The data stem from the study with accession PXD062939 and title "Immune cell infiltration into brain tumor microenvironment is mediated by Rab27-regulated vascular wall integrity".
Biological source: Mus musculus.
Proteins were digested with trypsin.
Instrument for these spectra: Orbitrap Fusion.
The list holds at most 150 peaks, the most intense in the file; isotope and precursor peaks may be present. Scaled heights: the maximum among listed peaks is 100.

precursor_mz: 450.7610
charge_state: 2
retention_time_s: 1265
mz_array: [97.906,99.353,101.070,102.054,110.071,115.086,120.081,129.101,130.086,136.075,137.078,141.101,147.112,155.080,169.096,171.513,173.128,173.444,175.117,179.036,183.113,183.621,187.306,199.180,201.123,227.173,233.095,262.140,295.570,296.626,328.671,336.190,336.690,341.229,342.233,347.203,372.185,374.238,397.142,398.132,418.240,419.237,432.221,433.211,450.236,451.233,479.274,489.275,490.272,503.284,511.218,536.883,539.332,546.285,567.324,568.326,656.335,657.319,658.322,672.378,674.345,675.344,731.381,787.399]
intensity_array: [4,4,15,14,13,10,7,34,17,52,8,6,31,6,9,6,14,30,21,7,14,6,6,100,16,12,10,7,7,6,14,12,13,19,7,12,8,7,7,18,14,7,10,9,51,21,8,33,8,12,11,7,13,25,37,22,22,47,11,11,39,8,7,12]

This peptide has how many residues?
Residues: 8.

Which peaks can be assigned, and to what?
147.112 y1 +K, 374.238 y3 +NL, 546.285 y5 +GD, 674.345 y6 +Q, 227.173 b2 +LI, 129.101 y1-18, 130.086 y1-17, 656.335 y6-18, 657.319 y6-17, 328.671 y6-18^2, 199.180 a2, 101.070 immonium Q, 658.322 y6-17 isotope, 675.344 y6 isotope

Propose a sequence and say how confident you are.
1. LIQGDNLK (very likely, 95%)
Probable second peptide in the scan: RLAPEYEAAATR/3 at m/z 449.91, with 175.117 y1, 341.229 b3, 347.203 y3, 418.240 y4, 489.275 y5, 567.324 b5